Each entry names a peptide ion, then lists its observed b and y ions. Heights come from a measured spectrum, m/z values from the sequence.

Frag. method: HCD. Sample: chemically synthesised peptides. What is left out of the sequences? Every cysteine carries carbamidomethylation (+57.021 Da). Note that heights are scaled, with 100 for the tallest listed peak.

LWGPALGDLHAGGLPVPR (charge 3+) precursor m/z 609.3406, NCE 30
• 175.12 — 6 y1
• 272.17 — 30 y2
• 300.17 — 18 b2
• 357.19 — 2 b3
• 452.26 — 4 y9^2+
• 468.29 — 8 y4
• 508.80 — 10 y10^2+
• 566.30 — 9 b11^2+
• 566.32 — 9 y11^2+
• 594.83 — 13 y12^2+
• 651.37 — 13 y13^2+
• 686.89 — 8 y14^2+
• 695.42 — 10 y7
• 735.41 — 20 y15^2+
• 763.93 — 100 y16^2+
• 856.97 — 7 y17^2+
• 903.52 — 9 y9
• 1016.60 — 4 y10
• 1131.59 — 2 b11
• 1131.63 — 2 y11
• 1188.65 — 6 y12

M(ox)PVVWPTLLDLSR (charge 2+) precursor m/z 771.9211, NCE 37
• 175.12 — 9 y1
• 245.10 — 33 b2
• 262.15 — 14 y2
• 344.16 — 46 b3
• 375.24 — 33 y3
• 443.23 — 17 b4
• 457.77 — 3 y8^2+
• 490.26 — 5 y4
• 550.81 — 1 y9^2+
• 603.35 — 5 y5
• 629.31 — 2 b5
• 716.43 — 6 y6
• 726.36 — 2 b6
• 817.48 — 8 y7
• 914.53 — 100 y8
• 1100.61 — 55 y9
• 1199.68 — 37 y10
• 1298.75 — 9 y11
• 1395.80 — 4 y12

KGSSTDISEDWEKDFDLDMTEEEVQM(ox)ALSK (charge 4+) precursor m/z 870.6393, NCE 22
• 147.11 — 21 y1
• 234.14 — 100 y2
• 347.18 — 5 y6^2+
• 347.23 — 34 y3
• 396.72 — 7 y7^2+
• 418.27 — 27 y4
• 525.76 — 9 y9^2+
• 565.30 — 24 y5
• 590.28 — 8 y10^2+
• 603.77 — 3 b11^2+
• 640.81 — 10 y11^2+
• 668.29 — 4 b12^2+
• 689.35 — 8 b7
• 690.30 — 8 b18^3+
• 693.36 — 54 y6
• 706.33 — 5 y12^2+
• 732.34 — 3 b13^2+
• 767.67 — 25 b20^3+
• 789.85 — 4 b14^2+
• 792.43 — 30 y7
• 810.68 — 11 b21^3+
• 853.70 — 14 b22^3+
• 863.38 — 15 b15^2+
• 896.71 — 17 b23^3+
• 920.90 — 22 b16^2+
• 921.47 — 32 y8
• 929.73 — 9 b24^3+
• 977.44 — 39 b17^2+
• 1020.45 — 6 b10
• 1021.43 — 30 b26^3+
• 1034.95 — 55 b18^2+
• 1045.11 — 17 b27^3+
• 1050.51 — 30 y9
• 1100.47 — 42 b19^2+
• 1151.00 — 19 b20^2+
• 1179.56 — 12 y10
• 1215.52 — 16 b21^2+
• 1280.04 — 12 b22^2+
• 1344.56 — 22 b23^2+
• 1394.09 — 6 b24^2+

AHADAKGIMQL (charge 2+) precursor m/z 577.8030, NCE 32
• 132.10 — 7 y1
• 209.10 — 100 b2
• 260.16 — 14 y2
• 280.14 — 20 b3
• 391.20 — 8 y3
• 395.17 — 9 b4
• 466.20 — 5 b5
• 512.26 — 10 b10^2+
• 542.28 — 27 y10^2+
• 651.32 — 7 b7
• 689.40 — 4 y6
• 760.44 — 12 y7
• 764.40 — 18 b8
• 875.47 — 21 y8
• 895.45 — 18 b9
• 946.50 — 39 y9

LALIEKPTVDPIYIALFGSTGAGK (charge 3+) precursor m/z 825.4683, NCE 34
• 147.11 — 27 y1
• 185.13 — 52 b2
• 204.13 — 27 y2
• 275.17 — 20 y3
• 298.21 — 63 b3
• 332.19 — 33 y4
• 411.30 — 27 b4
• 433.24 — 25 y5
• 520.27 — 26 y6
• 540.34 — 12 b5
• 540.82 — 13 b10^2+
• 577.29 — 100 y7
• 589.34 — 58 b11^2+
• 645.89 — 28 b12^2+
• 724.36 — 94 y8
• 727.42 — 22 b13^2+
• 837.45 — 66 y9
• 908.48 — 67 y10
• 1021.57 — 27 y11
• 1021.58 — 27 b19^2+
• 1080.63 — 41 b10
• 1184.63 — 25 y12
• 1290.77 — 25 b12
• 1453.83 — 9 b13

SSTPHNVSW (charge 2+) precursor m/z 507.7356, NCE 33
• 175.07 — 24 b2
• 205.10 — 100 y1
• 276.12 — 1 b3
• 292.13 — 73 y2
• 312.64 — 2 b6^2+
• 321.65 — 1 y5^2+
• 362.17 — 1 b7^2+
• 373.17 — 1 b4
• 391.20 — 1 y3
• 405.69 — 1 b8^2+
• 420.70 — 1 y7^2+
• 464.22 — 1 y8^2+
• 505.24 — 3 y4
• 510.23 — 10 b5
• 624.27 — 26 b6
• 642.30 — 16 y5
• 723.34 — 21 b7
• 739.35 — 21 y6
• 810.37 — 18 b8
• 840.40 — 6 y7
• 927.43 — 1 y8

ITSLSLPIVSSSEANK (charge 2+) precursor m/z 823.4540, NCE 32
• 147.11 — 1 y1
• 215.14 — 8 b2
• 261.16 — 3 y2
• 302.17 — 5 b3
• 332.19 — 3 y3
• 415.26 — 3 b4
• 461.24 — 3 y4
• 502.29 — 6 b5
• 516.27 — 4 y10^2+
• 548.27 — 5 y5
• 572.81 — 1 y11^2+
• 615.37 — 2 b6
• 635.30 — 7 y6
• 722.33 — 17 y7
• 821.40 — 12 y8
• 934.48 — 3 y9
• 1031.54 — 100 y10
• 1144.62 — 11 y11
• 1231.65 — 17 y12
• 1344.74 — 3 y13
• 1431.77 — 6 y14
• 1532.82 — 1 y15

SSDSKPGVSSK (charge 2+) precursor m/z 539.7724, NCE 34
• 147.11 — 16 y1
• 175.07 — 18 b2
• 234.14 — 14 y2
• 290.10 — 8 b3
• 321.18 — 17 y3
• 377.13 — 10 b4
• 395.23 — 11 y8^2+
• 452.74 — 12 y9^2+
• 477.27 — 2 y5
• 496.26 — 19 y10^2+
• 574.32 — 100 y6
• 702.41 — 10 y7
• 758.37 — 4 b8
• 789.45 — 20 y8
• 904.47 — 20 y9

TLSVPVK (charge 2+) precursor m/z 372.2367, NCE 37
• 147.11 — 44 y1
• 215.14 — 11 b2
• 246.18 — 21 y2
• 302.17 — 1 b3
• 343.23 — 100 y3
• 401.24 — 1 b4
• 442.30 — 4 y4
• 529.33 — 7 y5
• 642.42 — 1 y6

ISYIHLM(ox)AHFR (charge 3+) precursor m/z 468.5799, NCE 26
• 175.12 — 2 y1
• 201.12 — 9 b2
• 307.67 — 1 b5^2+
• 322.19 — 2 y2
• 364.19 — 1 b3
• 395.71 — 2 y6^2+
• 459.25 — 3 y3
• 464.23 — 25 y7^2+
• 473.25 — 1 b8^2+
• 520.78 — 13 y8^2+
• 530.28 — 3 y4
• 602.31 — 39 y9^2+
• 614.33 — 15 b5
• 645.82 — 100 y10^2+
• 677.32 — 5 y5
• 727.41 — 1 b6
• 790.40 — 7 y6
• 927.46 — 5 y7
• 1040.55 — 1 y8

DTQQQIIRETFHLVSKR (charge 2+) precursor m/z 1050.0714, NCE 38
• 175.12 — 100 y1
• 217.08 — 7 b2
• 303.21 — 9 y2
• 345.14 — 7 b3
• 390.25 — 16 y3
• 473.20 — 14 b4
• 489.31 — 9 y4
• 601.26 — 11 b5
• 602.40 — 8 y5
• 714.34 — 6 b6
• 739.46 — 4 y6
• 749.38 — 9 b12^2+
• 886.53 — 5 y7
• 987.57 — 6 y8
• 1116.62 — 8 y9
• 1213.62 — 5 b10

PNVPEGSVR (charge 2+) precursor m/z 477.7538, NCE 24
• 175.12 — 3 y1
• 212.10 — 53 b2
• 311.17 — 50 b3
• 322.67 — 6 y6^2+
• 372.21 — 2 y7^2+
• 408.22 — 1 b4
• 418.24 — 4 y4
• 537.27 — 1 b5
• 547.28 — 6 y5
• 644.34 — 100 y6
• 743.40 — 16 y7
• 857.45 — 10 y8

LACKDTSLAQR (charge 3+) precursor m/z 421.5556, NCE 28
• 175.12 — 23 y1
• 185.13 — 39 b2
• 303.18 — 24 y2
• 374.21 — 84 y3
• 459.75 — 27 y8^2+
• 487.30 — 44 y4
• 539.77 — 93 y9^2+
• 574.33 — 30 y5
• 575.29 — 100 y10^2+
• 675.38 — 21 y6
• 776.36 — 20 b7
• 790.41 — 44 y7